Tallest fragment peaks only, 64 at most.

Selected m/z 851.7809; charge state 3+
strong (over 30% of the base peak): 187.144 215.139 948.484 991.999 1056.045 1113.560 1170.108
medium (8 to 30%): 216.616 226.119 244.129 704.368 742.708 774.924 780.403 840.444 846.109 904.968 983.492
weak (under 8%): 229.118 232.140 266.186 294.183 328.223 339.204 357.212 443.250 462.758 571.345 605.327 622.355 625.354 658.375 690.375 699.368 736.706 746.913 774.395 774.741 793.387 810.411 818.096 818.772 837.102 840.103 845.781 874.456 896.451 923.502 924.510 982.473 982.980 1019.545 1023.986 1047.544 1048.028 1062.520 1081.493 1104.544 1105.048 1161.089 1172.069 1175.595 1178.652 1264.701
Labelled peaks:
mz,ion
232.14,y2 +GR
622.36,y5 +PHR
810.41,y7 +GM
923.50,y8 +L
625.35,y11++ +NVI
774.92,y14++ +GIE
840.44,y15++ +M
904.97,y16++ +E
948.48,y17++ +S
992.00,y18++ +S
1056.05,y19++ +K
1113.56,y20++ +D
742.71,y20+++
1170.11,y21++ +I
780.40,y21+++
818.10,y22+++ +I
215.14,b2 +TI
328.22,b3 +I
443.25,b4 +D
571.35,b5 +K
658.38,b6 +S
874.46,b8 +SE
1062.52,b10 +MG
1175.60,b11 +I
605.33,y5-NH3
793.39,y7-NH3
1019.55,y9-NH3
896.45,y16-NH3++
983.49,y18-NH3++
1047.54,y19-NH3++
1104.54,y20-H2O++
1105.05,y20-NH3++
1161.09,y21-H2O++
187.14,a2
845.78,precursor-H2O+++
846.11,precursor-NH3+++
229.12,internal-ID
244.13,internal-DK
357.21,internal-IDK
First choice: TIIDKSSEMGIENVILGMPHRGR
Confidence: confident, 99%
Alternatives: none in contention
Mods: none
Precursor mass error: +0.2 ppm
Bond coverage: 16 of 22
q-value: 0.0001
Taxon: Mus musculus
Order not fixed by the main ion series: N13-I15, G17-M18, P19-R21, G22-R23

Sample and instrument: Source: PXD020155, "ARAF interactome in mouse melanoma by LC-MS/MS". This sample is of Mus musculus origin. Conditions of this sample: strain: NRAS-mutated mouse melanoma cells; material: cultured melanoma cells; medium: HAM F-12 with 10% fetal bovine serum; extract: anti-ARAF immunoprecipitation, on-bead tryptic digest. Protease for the digest: trypsin. Instrument: Q Exactive HF-X, HCD.